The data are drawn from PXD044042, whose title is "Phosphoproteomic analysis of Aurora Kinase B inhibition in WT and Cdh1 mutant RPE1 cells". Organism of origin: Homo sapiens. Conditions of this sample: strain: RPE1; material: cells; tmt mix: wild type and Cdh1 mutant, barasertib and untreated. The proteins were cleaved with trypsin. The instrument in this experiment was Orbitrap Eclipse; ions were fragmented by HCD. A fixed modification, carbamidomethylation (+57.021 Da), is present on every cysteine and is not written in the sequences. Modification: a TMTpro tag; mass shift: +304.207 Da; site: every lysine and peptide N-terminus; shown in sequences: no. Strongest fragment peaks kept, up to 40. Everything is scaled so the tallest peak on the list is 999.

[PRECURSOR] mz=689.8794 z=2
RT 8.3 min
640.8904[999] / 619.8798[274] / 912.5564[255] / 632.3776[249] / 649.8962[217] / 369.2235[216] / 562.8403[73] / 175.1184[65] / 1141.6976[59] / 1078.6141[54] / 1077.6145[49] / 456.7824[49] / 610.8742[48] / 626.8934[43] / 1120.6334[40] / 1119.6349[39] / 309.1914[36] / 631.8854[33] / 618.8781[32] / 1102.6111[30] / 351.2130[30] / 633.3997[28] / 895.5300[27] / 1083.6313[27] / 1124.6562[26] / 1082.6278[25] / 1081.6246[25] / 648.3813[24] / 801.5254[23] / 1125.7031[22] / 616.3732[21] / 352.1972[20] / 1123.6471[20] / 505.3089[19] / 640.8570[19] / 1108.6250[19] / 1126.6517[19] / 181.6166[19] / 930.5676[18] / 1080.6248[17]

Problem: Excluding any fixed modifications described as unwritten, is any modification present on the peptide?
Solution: Yes, namely phosphorylation on T6.

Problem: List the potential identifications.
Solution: ATRPVT(ph)PPR
Estimated confidence: very high

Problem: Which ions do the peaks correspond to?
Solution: 640.8904 = prec-H3PO4(2+), 912.5564 = b6-H3PO4, 369.2235 = y3, 175.1184 = y1, 456.7824 = b6-H3PO4(2+), 351.2130 = y3-H2O, 633.3997 = b3, 648.3813 = y6-H3PO4, 616.3732 = b3-NH3, 352.1972 = y3-NH3, 505.3089 = b7-H3PO4(2+)

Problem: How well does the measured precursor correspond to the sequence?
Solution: The expected m/z is 689.8800, making the error -0.9 ppm.